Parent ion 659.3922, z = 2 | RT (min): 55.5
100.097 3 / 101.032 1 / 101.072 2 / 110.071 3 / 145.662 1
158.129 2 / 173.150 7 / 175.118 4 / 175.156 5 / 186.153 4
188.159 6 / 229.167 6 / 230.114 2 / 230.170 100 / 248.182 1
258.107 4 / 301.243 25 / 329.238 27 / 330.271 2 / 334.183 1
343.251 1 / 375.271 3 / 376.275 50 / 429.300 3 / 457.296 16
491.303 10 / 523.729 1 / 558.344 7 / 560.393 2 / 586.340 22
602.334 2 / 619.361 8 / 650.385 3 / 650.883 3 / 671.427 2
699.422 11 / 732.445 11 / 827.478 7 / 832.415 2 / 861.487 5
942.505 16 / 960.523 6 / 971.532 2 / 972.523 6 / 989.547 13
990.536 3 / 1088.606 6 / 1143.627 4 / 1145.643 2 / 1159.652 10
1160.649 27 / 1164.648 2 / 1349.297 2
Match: (tmt)-VQELQDK(tmt) (0.99)
Chemical formula: C52[13C]8H102N12[15N]2O18
Source protein: Apolipoprotein A-I (APOA1, P15497)
Location: 157-163
Taxon: Bos taurus
Observed mass: 1316.770 Da
Stretches of unproven order: none
Explained peaks: 101.072: imm(Q) | 230.114: internal QE-CO | 230.170: intact tag | 258.107: internal QE | 301.243: a1 | 329.238: b1 | 376.275: y1 | 429.300: a2 | 457.296: b2 | 491.303: y2 | 558.344: a3 | 586.340: b3 | 602.334: y3-NH3 | 619.361: y3 | 650.385: parent-H2O++ | 650.883: parent-NH3++ | 671.427: a4 | 699.422: b4 | 732.445: y4 | 827.478: b5 | 861.487: y5 | 942.505: b6 | 971.532: y6-H2O | 972.523: y6-NH3 | 989.547: y6

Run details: Organism: Bos taurus. Protein cleavage by trypsin. MS used: Q Exactive Plus.